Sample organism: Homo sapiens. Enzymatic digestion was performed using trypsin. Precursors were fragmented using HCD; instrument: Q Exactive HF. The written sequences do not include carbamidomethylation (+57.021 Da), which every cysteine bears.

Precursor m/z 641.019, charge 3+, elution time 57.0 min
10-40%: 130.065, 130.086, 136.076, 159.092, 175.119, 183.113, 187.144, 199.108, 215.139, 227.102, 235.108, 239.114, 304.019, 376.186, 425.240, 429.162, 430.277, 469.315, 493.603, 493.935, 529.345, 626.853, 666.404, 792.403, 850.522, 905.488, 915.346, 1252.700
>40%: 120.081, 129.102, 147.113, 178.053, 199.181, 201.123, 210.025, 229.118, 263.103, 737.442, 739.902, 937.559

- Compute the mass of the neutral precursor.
  Mass (neutral) 1920.035 Da, computed as (m/z − 1.00728) × 3.

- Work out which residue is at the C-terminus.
  Arginine [R].

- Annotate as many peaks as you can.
  y1 175.12
a2 201.12
b2 229.12
b4-H2O 425.24
internal PESD 429.16
y4 430.28
y5 529.35
y12^2 626.85
y6 666.40
y7 737.44
y14^2 739.90
y8 850.52
y9 937.56
y12 1252.70

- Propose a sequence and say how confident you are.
  EVLTPESDISIAHVLAAR, probability 99%